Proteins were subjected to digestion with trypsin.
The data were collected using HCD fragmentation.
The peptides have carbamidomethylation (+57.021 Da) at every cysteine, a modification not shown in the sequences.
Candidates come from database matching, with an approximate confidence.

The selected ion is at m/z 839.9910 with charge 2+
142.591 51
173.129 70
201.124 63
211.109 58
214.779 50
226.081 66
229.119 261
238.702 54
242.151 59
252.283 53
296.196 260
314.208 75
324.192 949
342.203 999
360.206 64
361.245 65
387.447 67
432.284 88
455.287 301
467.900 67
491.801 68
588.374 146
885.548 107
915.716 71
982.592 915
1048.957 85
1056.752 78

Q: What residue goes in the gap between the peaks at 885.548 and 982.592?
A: Taking the difference yields 97.044, in agreement with proline (P), residue mass 97.053.

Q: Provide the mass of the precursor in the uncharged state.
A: Subtract 1.00728 from the m/z and multiply the result by 2: 1677.967 Da.

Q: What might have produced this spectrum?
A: [+42.0106]-VSLLQNPPTVGVATLK (firm)

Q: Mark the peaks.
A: 201.124 is a2; 211.109 is b2-H2O; 229.119 is b2; 242.151 is LQ internal; 314.208 is a3; 324.192 is b3-H2O; 342.203 is b3; 361.245 is y3; 432.284 is y4; 455.287 is b4; 491.801 is y10++; 588.374 is y6; 885.548 is y9; 982.592 is y10

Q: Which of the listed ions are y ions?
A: y3, y4, y6, y9 and y10.

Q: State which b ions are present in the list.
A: b2, b3 and b4.